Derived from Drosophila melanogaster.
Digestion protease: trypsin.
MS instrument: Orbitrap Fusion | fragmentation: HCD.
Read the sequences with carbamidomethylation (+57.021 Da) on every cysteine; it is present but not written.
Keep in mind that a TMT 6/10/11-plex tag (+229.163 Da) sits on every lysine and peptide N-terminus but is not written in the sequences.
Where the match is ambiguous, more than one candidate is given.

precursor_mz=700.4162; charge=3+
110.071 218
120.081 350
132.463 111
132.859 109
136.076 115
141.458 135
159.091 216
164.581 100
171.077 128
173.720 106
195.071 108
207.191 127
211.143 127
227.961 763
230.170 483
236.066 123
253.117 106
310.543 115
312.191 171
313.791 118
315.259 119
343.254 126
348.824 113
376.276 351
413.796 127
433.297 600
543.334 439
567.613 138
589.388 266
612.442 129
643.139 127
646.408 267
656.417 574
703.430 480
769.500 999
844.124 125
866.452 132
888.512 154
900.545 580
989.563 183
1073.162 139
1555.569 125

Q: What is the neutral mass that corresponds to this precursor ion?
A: Neutral mass = 3 × (m/z − 1.00728) = 2098.227 Da.

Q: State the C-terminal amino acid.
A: K = lysine.

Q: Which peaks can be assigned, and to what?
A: int PL 211.143; tag ion 230.170; int PLT 312.191; a1 315.259; b1 343.254; y1 376.276; y2 433.297; b3 543.334; y4 589.388; y5 646.408; b4 656.417; y6 703.430; b5 769.500; y9 888.512; b6 900.545; y10 989.563

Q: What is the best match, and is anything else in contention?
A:
1. IAELIMPLTGGAGGGVGK (secure)

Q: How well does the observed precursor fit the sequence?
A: Calculated m/z 700.4148 implies an error of +2.0 ppm.